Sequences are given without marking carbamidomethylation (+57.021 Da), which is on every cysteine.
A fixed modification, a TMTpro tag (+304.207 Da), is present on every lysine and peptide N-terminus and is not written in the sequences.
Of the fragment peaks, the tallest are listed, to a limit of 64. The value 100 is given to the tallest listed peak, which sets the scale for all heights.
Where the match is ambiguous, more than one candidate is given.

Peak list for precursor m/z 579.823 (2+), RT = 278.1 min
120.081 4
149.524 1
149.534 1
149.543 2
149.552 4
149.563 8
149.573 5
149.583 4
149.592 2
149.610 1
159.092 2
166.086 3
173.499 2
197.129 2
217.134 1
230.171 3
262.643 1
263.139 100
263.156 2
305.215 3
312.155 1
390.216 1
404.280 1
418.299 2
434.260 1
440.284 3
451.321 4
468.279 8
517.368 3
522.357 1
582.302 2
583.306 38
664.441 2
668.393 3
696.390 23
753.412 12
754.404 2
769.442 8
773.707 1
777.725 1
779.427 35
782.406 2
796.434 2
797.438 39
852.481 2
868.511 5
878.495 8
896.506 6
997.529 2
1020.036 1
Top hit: YDLTVPF
Confidence: very strong
Mods: only the fixed ones
Formula: C50[13C]7H84N8[15N]2O15
Intensity explained: 78%
Cleavages seen: 6 of 6
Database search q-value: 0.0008
Termini: one end was not made by the enzyme
Residues the ladder does not order: none
Interpreted peaks:
* 120.08 = Imm-F
* 166.09 = y1
* 197.13 = internal VP
* 263.14 = y2
* 305.22 = whole tag
* 440.28 = a1
* 468.28 = b1
* 583.31 = b2
* 668.39 = a3
* 696.39 = b3
* 769.44 = a4
* 779.43 = b4-H2O
* 797.44 = b4
* 868.51 = a5
* 878.50 = b5-H2O
* 896.51 = b5

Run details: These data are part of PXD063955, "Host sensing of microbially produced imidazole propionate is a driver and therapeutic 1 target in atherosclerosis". organism=Mus musculus. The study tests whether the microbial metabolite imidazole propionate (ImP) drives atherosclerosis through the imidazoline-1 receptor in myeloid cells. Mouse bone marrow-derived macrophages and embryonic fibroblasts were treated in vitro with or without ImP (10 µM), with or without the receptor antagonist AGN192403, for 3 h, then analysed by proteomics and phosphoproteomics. Protein cleavage by trypsin. MS2 spectra: HCD, acquired on Orbitrap Fusion.